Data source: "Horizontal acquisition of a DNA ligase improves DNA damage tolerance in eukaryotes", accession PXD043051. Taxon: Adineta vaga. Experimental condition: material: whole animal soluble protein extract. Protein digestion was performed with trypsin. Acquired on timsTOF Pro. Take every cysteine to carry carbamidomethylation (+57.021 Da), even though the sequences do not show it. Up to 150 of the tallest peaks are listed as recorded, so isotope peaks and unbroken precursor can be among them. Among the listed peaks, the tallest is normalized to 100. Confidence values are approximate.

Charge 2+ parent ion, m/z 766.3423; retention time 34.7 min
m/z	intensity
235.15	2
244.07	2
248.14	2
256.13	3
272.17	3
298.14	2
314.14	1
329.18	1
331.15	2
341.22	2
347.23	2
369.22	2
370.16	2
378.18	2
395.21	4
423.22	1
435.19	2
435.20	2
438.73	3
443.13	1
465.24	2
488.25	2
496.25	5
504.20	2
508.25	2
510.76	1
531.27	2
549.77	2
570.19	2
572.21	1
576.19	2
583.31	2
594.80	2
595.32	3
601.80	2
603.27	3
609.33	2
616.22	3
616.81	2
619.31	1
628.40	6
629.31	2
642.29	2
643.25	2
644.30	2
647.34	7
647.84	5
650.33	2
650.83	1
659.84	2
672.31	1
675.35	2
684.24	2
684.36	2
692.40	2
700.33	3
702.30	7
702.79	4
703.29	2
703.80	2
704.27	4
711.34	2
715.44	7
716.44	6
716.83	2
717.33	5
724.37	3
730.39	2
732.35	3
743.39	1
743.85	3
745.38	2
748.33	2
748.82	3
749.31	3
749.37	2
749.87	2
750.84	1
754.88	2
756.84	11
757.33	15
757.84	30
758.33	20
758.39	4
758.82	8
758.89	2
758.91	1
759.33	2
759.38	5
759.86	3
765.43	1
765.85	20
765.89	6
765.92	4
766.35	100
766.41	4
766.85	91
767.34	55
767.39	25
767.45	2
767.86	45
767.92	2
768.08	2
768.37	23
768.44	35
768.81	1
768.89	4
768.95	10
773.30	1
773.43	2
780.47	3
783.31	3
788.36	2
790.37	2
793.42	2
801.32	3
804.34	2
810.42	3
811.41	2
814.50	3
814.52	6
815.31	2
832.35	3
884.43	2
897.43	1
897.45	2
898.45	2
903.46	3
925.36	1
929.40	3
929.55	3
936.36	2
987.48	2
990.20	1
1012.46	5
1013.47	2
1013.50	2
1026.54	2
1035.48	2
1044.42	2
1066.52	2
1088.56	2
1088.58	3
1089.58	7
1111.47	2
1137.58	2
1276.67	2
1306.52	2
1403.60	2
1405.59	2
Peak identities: 423.22 [y3] | 700.33 [y5] | 929.40 [y7] | 1044.42 [y8] | 1306.52 [y10] | 1403.60 [y11] | 702.30 [y11++] | 488.25 [b4] | 603.27 [b5] | 717.33 [b6] | 832.35 [b7] | 815.31 [b7-NH3] | 757.33 [prec-H2O++] | 766.35 [prec++] | 702.79 [y11++ isotope] | 703.29 [y11++ 2nd isotope] | 703.80 [y11++ 3rd isotope] | 766.85 [prec++ isotope]
Possible identities:
  KPDFDNDYNEFK: 90%
PTMs: none | Calculated mass: 1530.6627 Da | Precursor mass error: +4.8 ppm | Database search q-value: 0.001 | Measured neutral mass: 1530.670 Da